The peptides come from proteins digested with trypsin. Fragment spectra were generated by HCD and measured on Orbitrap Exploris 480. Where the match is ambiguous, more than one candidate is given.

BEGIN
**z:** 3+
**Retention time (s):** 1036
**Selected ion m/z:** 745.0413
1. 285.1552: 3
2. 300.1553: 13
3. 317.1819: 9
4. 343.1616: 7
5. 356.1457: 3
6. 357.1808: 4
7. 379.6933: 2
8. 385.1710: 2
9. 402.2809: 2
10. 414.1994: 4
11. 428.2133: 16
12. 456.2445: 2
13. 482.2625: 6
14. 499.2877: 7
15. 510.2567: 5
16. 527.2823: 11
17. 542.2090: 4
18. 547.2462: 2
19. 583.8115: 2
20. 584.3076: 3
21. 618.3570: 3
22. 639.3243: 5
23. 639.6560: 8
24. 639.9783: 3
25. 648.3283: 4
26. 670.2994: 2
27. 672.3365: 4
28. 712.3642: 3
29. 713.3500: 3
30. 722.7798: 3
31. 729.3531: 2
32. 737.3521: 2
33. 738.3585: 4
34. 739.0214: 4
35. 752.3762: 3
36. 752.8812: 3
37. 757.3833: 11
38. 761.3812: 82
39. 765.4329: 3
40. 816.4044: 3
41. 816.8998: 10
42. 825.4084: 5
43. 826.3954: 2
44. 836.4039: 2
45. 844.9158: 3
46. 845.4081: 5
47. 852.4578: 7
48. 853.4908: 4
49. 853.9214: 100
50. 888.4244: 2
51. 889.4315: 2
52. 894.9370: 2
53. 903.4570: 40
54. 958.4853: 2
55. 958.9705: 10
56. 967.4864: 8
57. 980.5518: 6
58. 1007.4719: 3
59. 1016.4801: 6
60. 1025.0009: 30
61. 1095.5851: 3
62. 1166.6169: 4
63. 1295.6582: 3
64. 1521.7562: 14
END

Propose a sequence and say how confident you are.
ALDQVGQPEEADKSFSEVKR
Reliability: almost certain, 99%

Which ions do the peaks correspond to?
internal QVG (285.1552) | b3 (300.1553) | internal DQV (343.1616) | internal PEE (356.1457) | y3 (402.2809) | b4 (428.2133) | internal LDQV (456.2445) | y8-NH3^2 (482.2625) | a5 (499.2877) | b5-NH3 (510.2567) | b5 (527.2823) | internal PEEAD (542.2090) | y10^2 (583.8115) | b6 (584.3076) | y5 (618.3570) | y11-H2O^2 (639.3243) | y11^2 (648.3283) | b7 (712.3642) | y13-H2O^2 (752.3762) | y13-H2O^2 13C (752.8812) | y13^2 (761.3812) | y6 (765.4329) | y14-H2O^2 (816.4044) | y14-NH3^2 (816.8998) | y14^2 (825.4084) | y15-H2O^2 (844.9158) | y15-NH3^2 (845.4081) | y7 (852.4578) | y15^2 (853.9214) | y16-NH3^2 (894.9370) | y16^2 (903.4570) | y17-H2O^2 (958.4853) | y17-NH3^2 (958.9705) | y17^2 (967.4864) | y8 (980.5518) | y18-NH3^2 (1016.4801) | y18^2 (1025.0009) | y9 (1095.5851) | y10 (1166.6169) | y11 (1295.6582) | y13 (1521.7562)

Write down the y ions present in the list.
y3, y5, y6, y7, y8, y9, y10, y11, y13, y14, y15, y16, y17 and y18.